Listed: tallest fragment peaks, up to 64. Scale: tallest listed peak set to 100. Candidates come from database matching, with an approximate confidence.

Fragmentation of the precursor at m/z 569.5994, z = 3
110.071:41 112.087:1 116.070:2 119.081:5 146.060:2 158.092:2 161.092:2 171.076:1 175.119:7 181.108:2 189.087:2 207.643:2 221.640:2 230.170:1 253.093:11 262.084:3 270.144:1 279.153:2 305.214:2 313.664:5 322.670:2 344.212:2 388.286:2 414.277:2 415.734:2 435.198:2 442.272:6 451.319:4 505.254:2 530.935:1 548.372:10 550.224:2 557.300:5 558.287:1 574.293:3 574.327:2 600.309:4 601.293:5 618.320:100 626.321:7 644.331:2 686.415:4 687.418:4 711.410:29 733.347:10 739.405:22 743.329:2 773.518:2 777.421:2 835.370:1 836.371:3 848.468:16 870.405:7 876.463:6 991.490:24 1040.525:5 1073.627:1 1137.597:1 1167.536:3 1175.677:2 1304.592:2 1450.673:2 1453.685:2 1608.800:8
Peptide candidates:
  [+304.2071]-HDS[+79.9663]LHDPGTTSR | very high, 99%
PTMs: a TMTpro tag on the N-terminus and phosphorylation on S3
Elemental formula: C61[13C]7H109N20[15N]2O27P
Monoisotopic mass: 1705.7746 Da
Mass error: +1.1 ppm
Bond coverage: 6 of 11
Identified fragments:
618.32: y6
110.07: immonium H
991.49: b6-98
739.41: b4-98
253.09: int(HD)
733.35: y7
870.41: y8
626.32: b3-98
175.12: y1
442.27: b1
876.46: b5-98
313.66: b3-98^2
557.30: b2
601.29: y6-17
600.31: y6-18
1167.54: y11-98
305.21: intact tag
221.64: b1^2
279.15: b2^2
189.09: int(TS)
158.09: y1-17
161.09: int(TS-28)
414.28: a1
171.08: int(TS-18)
112.09: immonium R-17
270.14: b2-18^2

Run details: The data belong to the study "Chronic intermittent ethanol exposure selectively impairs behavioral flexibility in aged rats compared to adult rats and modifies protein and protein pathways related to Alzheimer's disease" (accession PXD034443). The sample comes from Rattus norvegicus. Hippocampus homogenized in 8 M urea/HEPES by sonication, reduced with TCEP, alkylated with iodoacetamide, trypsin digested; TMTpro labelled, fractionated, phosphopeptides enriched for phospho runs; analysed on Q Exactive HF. The peptides result from digestion with trypsin. The instrument used was Q Exactive HF.